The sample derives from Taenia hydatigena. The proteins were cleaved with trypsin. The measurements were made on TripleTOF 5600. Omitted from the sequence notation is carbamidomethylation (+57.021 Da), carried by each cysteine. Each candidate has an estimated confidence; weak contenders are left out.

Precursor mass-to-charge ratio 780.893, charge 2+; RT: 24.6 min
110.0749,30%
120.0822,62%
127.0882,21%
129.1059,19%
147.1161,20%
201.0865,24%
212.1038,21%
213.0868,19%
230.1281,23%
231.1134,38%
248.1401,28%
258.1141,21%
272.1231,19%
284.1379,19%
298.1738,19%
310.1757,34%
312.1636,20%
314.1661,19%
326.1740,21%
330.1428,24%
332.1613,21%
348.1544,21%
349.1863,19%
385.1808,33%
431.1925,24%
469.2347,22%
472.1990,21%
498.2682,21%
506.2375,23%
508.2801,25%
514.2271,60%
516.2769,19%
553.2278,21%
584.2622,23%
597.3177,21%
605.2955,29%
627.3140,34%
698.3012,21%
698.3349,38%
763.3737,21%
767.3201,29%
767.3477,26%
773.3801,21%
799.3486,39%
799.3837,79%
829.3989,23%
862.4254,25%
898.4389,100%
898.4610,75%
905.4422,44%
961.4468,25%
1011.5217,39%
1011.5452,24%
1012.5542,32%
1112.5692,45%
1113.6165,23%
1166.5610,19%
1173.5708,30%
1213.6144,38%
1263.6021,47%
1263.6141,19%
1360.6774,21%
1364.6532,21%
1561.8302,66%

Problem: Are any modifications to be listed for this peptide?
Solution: None.

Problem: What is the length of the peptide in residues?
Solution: Residues: 14.

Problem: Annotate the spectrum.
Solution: 120.0822 is imm(F), 201.0865 is b2, 310.1757 is y2, 330.1428 is b3-H2O, 348.1544 is b3, 431.1925 is b4-H2O, 698.3349 is y6, 799.3837 is y7, 898.4610 is y8, 1011.5452 is y9, 1112.5692 is y10, 1213.6144 is y11, 1360.6774 is y12

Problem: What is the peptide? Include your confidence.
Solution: EAFTTIVTTSEAYK
How sure: 99%

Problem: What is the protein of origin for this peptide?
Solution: Dipeptidyl peptidase 3 (TASK_LOCUS3502, A0A0R3W1A5, Taenia asiatica), residues 118 to 131.

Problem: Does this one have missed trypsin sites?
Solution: Zero.

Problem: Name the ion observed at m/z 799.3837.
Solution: m/z 799.3837 is assigned as y7, that is, the last 7 residues (TTSEAYK), charge 1+.